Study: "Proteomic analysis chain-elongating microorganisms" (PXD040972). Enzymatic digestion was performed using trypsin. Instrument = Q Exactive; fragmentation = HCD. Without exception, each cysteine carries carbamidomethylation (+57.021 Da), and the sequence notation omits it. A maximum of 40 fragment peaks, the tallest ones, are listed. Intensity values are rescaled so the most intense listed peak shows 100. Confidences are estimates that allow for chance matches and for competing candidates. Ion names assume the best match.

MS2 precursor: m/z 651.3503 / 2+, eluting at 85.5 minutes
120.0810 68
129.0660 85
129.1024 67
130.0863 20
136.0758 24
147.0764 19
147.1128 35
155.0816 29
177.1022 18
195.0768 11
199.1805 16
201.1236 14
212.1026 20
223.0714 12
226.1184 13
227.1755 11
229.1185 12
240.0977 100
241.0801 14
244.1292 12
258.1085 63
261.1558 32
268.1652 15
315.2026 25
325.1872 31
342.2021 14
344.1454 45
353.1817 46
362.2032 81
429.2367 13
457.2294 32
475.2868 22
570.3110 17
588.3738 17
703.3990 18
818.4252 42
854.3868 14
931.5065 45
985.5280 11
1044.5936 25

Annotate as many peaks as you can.
mz,ion
147.1128,y1
261.1558,y2
362.2032,y3
475.2868,y4
588.3738,y5
703.3990,y6
818.4252,y7
931.5065,y8
1044.5936,y9
258.1085,b2
129.1024,y1-H2O
130.0863,y1-NH3
244.1292,y2-NH3
240.0977,b2-H2O
241.0801,b2-NH3
353.1817,b3-H2O
199.1805,internal IL-CO
201.1236,internal LD-CO
227.1755,internal IL
229.1185,internal LD
342.2021,internal ILD
344.1454,internal LDD
457.2294,internal ILDD

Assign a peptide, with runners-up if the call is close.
{"EQILDDLITNK": "confident, 99%"}

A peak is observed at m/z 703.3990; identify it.
The ion at m/z 703.3990 is y6, corresponding to the last 6 residues (DLITNK), charge 1+.

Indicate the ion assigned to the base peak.
It is b2-H2O at m/z 240.0977: the first 2 residues (EQ), charge 1+ after loss of water.